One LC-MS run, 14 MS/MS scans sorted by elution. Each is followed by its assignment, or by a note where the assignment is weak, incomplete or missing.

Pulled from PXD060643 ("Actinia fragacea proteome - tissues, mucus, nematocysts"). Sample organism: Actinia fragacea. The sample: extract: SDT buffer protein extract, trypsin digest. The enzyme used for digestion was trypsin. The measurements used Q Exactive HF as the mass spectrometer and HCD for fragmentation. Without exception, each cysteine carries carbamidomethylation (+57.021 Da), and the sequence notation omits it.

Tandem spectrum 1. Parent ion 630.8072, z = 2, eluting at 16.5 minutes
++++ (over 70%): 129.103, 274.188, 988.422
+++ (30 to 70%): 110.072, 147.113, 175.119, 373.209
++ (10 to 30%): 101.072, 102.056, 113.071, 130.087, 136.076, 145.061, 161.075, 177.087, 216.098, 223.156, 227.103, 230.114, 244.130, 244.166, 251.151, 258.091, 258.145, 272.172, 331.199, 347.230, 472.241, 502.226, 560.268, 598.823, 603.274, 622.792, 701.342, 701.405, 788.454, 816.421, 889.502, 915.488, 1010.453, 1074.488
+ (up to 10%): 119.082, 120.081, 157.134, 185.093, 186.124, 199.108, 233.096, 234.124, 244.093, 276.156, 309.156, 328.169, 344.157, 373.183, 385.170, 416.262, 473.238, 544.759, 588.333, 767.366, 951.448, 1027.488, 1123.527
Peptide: TQKDDLPTQGSA
Reliability: medium, 65%
Interpreted peaks:
177.087	y2
560.268	y6
230.114	b2
473.238	b4
701.342	b6
1027.488	b9
216.098	y3-H2O
344.157	y4-H2O
101.072	Imm-Q

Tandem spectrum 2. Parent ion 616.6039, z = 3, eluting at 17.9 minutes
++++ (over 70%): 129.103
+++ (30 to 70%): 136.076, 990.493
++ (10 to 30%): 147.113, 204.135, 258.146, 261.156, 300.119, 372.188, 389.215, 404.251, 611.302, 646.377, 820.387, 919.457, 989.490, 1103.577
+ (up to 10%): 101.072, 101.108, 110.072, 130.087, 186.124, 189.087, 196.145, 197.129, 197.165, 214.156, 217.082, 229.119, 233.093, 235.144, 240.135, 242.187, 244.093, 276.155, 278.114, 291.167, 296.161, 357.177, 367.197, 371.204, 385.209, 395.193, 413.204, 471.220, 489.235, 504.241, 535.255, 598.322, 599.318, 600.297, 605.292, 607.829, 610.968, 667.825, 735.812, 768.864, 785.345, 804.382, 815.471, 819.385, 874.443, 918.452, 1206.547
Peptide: YNVCEEQKNDYEQK via the M+1 peak
Reliability: low, 60%
Interpreted peaks:
147.113	y1
735.812	y11++
785.345	y12++
278.114	b2
129.103	y1-H2O
130.087	y1-NH3
258.146	y2-NH3
101.072	Imm-Q
101.108	Imm-K
136.076	Imm-Y

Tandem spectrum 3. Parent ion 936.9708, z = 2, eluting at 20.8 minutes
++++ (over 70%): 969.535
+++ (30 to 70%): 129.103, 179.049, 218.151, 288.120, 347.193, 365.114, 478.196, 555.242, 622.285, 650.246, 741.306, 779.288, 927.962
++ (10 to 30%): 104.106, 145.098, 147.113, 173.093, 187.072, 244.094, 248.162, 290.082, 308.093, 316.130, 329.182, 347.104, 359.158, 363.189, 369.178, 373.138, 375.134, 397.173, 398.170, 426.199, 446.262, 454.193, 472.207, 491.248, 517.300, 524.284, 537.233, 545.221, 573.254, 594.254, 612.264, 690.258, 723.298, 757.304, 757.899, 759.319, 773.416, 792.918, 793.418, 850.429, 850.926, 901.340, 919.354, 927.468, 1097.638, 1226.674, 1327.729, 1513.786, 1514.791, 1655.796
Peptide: TADAGETEKPVQQAVEAK via the M+1 peak
Reliability: high, 99%
Intensity explained: 51% | Protein match: Cell wall protein IFF6-like (LOC116299667, A0A6P8IAK3) | Location: 420-437
Interpreted peaks:
147.113	y1
218.151	y2
347.193	y3
446.262	y4
517.300	y5
773.416	y7
969.535	y9
1097.638	y10
1226.674	y11
1327.729	y12
1513.786	y14
792.918	y15++
850.429	y16++
173.093	b2
288.120	b3
359.158	b4
545.221	b6
129.103	y1-H2O
329.182	y3-H2O
398.170	b5-H2O
757.304	b8-H2O
145.098	a2
927.468	precursor-H2O++
927.962	precursor-NH3++
187.072	int. AD
244.094	int. DAG
373.138	int. DAGE
524.284	int. PVQQA
793.418	y15++ isotope
850.926	y16++ isotope
1514.791	y14 isotope

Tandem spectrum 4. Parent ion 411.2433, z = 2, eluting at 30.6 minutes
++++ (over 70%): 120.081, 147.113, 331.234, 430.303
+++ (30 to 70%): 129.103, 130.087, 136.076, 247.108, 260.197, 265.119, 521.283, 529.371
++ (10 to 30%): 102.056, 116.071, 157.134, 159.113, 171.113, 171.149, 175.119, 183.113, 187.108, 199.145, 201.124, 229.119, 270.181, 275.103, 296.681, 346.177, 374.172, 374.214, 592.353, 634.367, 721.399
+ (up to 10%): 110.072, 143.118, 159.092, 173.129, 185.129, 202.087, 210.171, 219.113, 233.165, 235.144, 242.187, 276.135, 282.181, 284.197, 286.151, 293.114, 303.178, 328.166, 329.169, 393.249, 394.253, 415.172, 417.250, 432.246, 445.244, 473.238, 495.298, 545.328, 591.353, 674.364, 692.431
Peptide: EYVVALK
Reliability: high, 99%
Intensity explained: 57% | Protein match: Myb-like protein X (LOC116293919, A0A6P8HNM3) | Location: 99-105
Interpreted peaks:
147.113	y1
260.197	y2
331.234	y3
430.303	y4
529.371	y5
692.431	y6
293.114	b2
129.103	y1-H2O
130.087	y1-NH3
242.187	y2-H2O
275.103	b2-H2O
374.172	b3-H2O
473.238	b4-H2O
102.056	a1
265.119	a2
143.118	int. VA-CO
157.134	int. AL-CO
171.113	int. VA
171.149	int. VV-CO
185.129	int. AL
199.145	int. VV
270.181	int. VVA
284.197	int. VAL
136.076	Imm-Y

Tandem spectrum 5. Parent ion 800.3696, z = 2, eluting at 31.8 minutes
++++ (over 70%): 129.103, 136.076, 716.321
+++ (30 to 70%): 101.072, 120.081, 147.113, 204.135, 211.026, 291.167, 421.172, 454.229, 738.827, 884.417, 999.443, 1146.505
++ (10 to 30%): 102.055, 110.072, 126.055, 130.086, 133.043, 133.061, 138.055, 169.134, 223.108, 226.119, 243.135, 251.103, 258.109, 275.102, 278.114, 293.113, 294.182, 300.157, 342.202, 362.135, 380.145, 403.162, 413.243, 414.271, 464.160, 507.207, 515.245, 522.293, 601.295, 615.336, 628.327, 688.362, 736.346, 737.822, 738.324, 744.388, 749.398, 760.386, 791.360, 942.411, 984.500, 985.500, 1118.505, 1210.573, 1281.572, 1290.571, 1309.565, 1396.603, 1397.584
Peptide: ESIRDDPEGFYSGK
Reliability: high, 99%
Intensity explained: 51% | Protein match: Glutathione hydrolase 1 proenzyme-like (LOC116287880, A0A6P8H4U7) | Location: 263-276
Interpreted peaks:
147.113	y1
204.135	y2
291.167	y3
454.229	y4
884.417	y8
601.295	b5
716.321	b6
942.411	b8
999.443	b9
1146.505	b10
1309.565	b11
1396.603	b12
129.103	y1-H2O
130.086	y1-NH3
102.055	a1
1118.505	a10
1281.572	a11
791.360	precursor-H2O++
223.108	int. YS-CO
251.103	int. YS
120.081	Imm-F
136.076	Imm-Y

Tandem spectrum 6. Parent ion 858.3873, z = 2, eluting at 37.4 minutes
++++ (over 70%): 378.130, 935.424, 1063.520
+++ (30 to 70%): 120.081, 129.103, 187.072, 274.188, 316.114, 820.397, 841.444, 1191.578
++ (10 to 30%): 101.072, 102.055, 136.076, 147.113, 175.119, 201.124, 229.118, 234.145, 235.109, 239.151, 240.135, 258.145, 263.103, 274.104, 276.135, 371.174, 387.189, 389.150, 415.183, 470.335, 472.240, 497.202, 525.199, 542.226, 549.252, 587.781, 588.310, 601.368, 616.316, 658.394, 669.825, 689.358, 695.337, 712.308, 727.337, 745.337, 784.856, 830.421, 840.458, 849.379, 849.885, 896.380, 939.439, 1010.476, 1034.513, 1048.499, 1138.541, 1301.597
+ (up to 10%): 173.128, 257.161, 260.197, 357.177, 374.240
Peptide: none found

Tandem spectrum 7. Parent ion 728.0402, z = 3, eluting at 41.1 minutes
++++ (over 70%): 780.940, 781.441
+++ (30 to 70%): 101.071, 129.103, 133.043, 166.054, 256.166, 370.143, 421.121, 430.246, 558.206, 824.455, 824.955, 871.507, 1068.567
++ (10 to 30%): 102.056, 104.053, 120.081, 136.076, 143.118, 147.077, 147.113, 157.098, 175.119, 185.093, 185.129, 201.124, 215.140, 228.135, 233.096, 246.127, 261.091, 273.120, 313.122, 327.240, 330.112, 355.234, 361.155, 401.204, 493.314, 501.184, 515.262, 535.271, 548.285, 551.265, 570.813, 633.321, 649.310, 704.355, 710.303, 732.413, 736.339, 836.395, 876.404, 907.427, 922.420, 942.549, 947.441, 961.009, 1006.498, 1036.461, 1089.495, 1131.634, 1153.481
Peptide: MECLSPPGIKPGVCPKPWK via the M+1 peak
Reliability: fairly high, 90%
Intensity explained: 41% | Protein match: Neurogenic locus notch homolog protein 1-like isoform X1 (LOC116305499, A0A6P8IW82) | Location: 702-720
Interpreted peaks:
147.113	y1
430.246	y3
1068.567	y9
732.413	y13++
780.940	y14++
824.455	y15++
961.009	y17++
261.091	b2
421.121	b3
129.103	y1-H2O
233.096	a2
361.155	int. CLS
493.314	int. PPGIK
102.056	Imm-E
104.053	Imm-M
133.043	Imm-C(cam)
781.441	y14++ isotope
824.955	y15++ isotope

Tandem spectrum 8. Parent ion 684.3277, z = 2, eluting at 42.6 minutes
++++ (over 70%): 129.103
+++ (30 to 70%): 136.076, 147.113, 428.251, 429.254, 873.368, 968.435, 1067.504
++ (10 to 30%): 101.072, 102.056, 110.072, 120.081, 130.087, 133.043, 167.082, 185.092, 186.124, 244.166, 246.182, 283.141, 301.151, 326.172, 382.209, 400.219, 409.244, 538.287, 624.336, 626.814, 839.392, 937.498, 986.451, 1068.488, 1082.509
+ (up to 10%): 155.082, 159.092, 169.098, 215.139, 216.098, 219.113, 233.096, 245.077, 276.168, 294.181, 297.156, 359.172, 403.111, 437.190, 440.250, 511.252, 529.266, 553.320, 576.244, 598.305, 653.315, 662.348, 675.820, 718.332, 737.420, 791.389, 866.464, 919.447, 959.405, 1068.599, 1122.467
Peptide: N[+0.9840]GKVEWDEYVK
Reliability: high, 99%
Intensity explained: 50% | Protein match: Reticulocalbin-3 (LOC116294961, A0A6P8HQ76) | Location: 122-132
Interpreted peaks:
147.113	y1
246.182	y2
409.244	y3
538.287	y4
653.315	y5
839.392	y6
968.435	y7
1067.504	y8
598.305	y9++
626.814	y10++
301.151	b3
400.219	b4
529.266	b5
959.405	b8
1122.467	b9
129.103	y1-H2O
130.087	y1-NH3
283.141	b3-H2O
382.209	b4-H2O
511.252	b5-H2O
675.820	precursor-NH3++
102.056	Imm-E
136.076	Imm-Y
159.092	Imm-W

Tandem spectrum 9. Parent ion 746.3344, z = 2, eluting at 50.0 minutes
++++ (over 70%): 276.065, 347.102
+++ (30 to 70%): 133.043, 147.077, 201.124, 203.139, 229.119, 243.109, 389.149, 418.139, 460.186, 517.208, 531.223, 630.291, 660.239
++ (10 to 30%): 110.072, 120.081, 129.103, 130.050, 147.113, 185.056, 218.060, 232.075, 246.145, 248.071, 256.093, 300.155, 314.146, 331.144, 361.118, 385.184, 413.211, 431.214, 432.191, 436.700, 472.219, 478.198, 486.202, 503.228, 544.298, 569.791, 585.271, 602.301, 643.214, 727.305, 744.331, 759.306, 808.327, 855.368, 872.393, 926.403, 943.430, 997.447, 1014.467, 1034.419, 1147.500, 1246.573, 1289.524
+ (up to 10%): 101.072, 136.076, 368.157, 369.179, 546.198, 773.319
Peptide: IGCEAVNQAACDLA
Reliability: high, 99%
Intensity explained: 51% | Protein match: Betaine--homocysteine S-methyltransferase 1-like isoform X1 (LOC116297504, A0A6P8I1E8) | Location: 87-100
Interpreted peaks:
203.139	y2
478.198	y4
331.144	b3
460.186	b4
531.223	b5
630.291	b6
744.331	b7
872.393	b8
943.430	b9
1014.467	b10
1289.524	b12
300.155	y3-H2O
727.305	b7-NH3
855.368	b8-NH3
926.403	b9-NH3
997.447	b10-NH3
432.191	a4
503.228	a5
602.301	a6
314.146	int. NQA
347.102	int. GCE
361.118	int. CEA
385.184	int. NQAA
389.149	int. CDL
413.211	int. AVNQ
418.139	int. GCEA
101.072	Imm-Q
133.043	Imm-C(cam)

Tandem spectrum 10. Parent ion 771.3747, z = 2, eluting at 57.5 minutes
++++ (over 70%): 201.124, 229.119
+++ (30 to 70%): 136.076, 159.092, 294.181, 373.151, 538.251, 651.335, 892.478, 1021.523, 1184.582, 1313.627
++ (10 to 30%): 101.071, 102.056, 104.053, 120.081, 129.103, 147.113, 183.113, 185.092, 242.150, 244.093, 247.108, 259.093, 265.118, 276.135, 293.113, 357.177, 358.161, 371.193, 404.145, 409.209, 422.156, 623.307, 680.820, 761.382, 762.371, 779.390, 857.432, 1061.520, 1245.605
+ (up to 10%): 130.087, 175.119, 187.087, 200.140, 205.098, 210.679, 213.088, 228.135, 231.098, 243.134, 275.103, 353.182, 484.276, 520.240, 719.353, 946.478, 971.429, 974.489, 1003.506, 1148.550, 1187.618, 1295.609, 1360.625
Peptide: unassigned

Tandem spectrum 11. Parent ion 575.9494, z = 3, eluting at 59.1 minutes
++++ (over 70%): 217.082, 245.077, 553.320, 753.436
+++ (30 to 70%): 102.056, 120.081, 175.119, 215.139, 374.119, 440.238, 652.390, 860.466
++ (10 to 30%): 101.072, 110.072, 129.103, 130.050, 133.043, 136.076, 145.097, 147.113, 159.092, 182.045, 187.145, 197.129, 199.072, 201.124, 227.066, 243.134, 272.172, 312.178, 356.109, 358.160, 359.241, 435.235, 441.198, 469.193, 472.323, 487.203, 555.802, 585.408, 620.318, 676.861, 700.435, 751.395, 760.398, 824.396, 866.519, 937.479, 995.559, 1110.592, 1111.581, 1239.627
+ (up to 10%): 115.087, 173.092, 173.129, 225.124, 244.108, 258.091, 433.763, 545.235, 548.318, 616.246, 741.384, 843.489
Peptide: N[+0.9840]EELEDELTVLQHR
Reliability: high, 98%
Intensity explained: 66% | Protein match: Major antigen-like (LOC116302485, A0A6P8ILG1) | Location: 2625-2638
Interpreted peaks:
175.119	y1
312.178	y2
440.238	y3
553.320	y4
652.390	y5
753.436	y6
866.519	y7
433.763	y7++
995.559	y8
1110.592	y9
555.802	y9++
1239.627	y10
620.318	y10++
676.861	y11++
741.384	y12++
245.077	b2
374.119	b3
487.203	b4
616.246	b5
227.066	b2-H2O
356.109	b3-H2O
469.193	b4-H2O
217.082	a2
173.129	int. TV-CO
187.145	int. LT-CO
197.129	int. LT-H2O
201.124	int. TV
215.139	int. LT
225.124	int. EL-H2O
243.134	int. EL
358.160	int. LED
101.072	Imm-Q
102.056	Imm-E
110.072	Imm-H

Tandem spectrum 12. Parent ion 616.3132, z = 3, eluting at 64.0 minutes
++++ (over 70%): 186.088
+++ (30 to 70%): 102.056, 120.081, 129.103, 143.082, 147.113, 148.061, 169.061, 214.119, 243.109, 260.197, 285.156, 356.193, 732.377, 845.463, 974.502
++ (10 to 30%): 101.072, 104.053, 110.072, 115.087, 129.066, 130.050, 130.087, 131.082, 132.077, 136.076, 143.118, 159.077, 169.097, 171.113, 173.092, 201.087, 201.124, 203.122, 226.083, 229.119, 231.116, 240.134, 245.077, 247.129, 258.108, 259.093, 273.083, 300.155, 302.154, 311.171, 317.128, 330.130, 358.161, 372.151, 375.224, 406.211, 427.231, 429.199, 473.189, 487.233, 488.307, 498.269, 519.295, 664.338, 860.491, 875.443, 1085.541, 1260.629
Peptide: GQMVAVSAQELDELDLK via the M+1 peak
Reliability: high, 99%
Intensity explained: 41% | Protein match: RNA-binding protein 25-like isoform X1 (LOC116309075, A0A6P8J6Q8) | Location: 222-238
Interpreted peaks:
147.113	y1
260.197	y2
375.224	y3
488.307	y4
732.377	y6
845.463	y7
974.502	y8
1260.629	y11
186.088	b2
317.128	b3
487.233	b5
129.103	y1-H2O
130.087	y1-NH3
1085.541	y9-NH3
169.061	b2-NH3
302.154	int. MVA
358.161	int. ELD
473.189	int. DELD
101.072	Imm-Q
102.056	Imm-E
104.053	Imm-M

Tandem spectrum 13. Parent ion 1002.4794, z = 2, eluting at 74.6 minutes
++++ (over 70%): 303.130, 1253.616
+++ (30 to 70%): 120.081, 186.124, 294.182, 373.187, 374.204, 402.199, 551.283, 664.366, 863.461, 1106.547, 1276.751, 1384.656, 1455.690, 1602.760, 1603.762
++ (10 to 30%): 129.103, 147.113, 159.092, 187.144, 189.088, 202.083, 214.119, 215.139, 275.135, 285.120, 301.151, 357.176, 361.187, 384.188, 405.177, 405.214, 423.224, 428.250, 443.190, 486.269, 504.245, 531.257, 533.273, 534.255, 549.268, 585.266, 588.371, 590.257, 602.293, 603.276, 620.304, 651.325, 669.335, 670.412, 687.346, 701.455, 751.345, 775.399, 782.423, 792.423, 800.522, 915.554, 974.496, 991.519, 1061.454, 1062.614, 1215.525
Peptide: TSNVFAMFDQAQIQEFK
Reliability: high, 99%
Intensity explained: 75%
Interpreted peaks:
147.113	y1
294.182	y2
423.224	y3
551.283	y4
664.366	y5
792.423	y6
863.461	y7
991.519	y8
1106.547	y9
1253.616	y10
1384.656	y11
1455.690	y12
1602.760	y13
189.088	b2
303.130	b3
402.199	b4
549.268	b5
620.304	b6
751.345	b7
129.103	y1-H2O
405.214	y3-H2O
533.273	y4-H2O
534.255	y4-NH3
775.399	y6-NH3
974.496	y8-NH3
285.120	b3-H2O
384.188	b4-H2O
531.257	b5-H2O
602.293	b6-H2O
603.276	b6-NH3
275.135	a3
374.204	a4
186.124	int. NV-CO
202.083	int. SN
214.119	int. NV
301.151	int. SNV
361.187	int. NVF
405.177	int. QEF
443.190	int. DQAQ
120.081	Imm-F
1603.762	y13 isotope

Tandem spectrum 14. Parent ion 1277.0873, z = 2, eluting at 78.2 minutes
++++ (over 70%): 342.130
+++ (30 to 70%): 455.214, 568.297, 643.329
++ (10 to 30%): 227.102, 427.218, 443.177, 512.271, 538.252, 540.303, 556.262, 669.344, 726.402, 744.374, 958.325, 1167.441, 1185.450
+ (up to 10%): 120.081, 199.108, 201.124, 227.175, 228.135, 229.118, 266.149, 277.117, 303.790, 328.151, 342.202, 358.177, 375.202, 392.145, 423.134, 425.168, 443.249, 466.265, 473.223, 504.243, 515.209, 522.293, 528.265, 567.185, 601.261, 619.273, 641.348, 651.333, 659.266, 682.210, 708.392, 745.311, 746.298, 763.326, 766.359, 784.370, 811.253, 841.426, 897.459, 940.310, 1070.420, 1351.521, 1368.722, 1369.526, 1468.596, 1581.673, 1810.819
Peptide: QVFEDGSCFDPSVLDITPEDLLG
Reliability: high, 99%
Intensity explained: 67% | Protein match: 60S acidic ribosomal protein P0 (LOC116299765, A0A6P8IEL0) | Location: 191-213
Interpreted peaks:
643.329	y6
744.374	y7
1368.722	y13
228.135	b2
375.202	b3
504.243	b4
619.273	b5
763.326	b7
1070.420	b9
1185.450	b10
1369.526	b12
1468.596	b13
1581.673	b14
528.265	y5-H2O
358.177	b3-NH3
601.261	b5-H2O
659.266	b6-NH3
745.311	b7-H2O
746.298	b7-NH3
1167.441	b10-H2O
1351.521	b12-H2O
328.151	int. TPE
342.130	int. PED
342.202	int. LDI
392.145	int. FED
423.134	int. CFD
427.218	int. DITP
443.177	int. TPED
443.249	int. LDIT
455.214	int. PEDL
512.271	int. PSVLD
568.297	int. PEDLL
120.081	Imm-F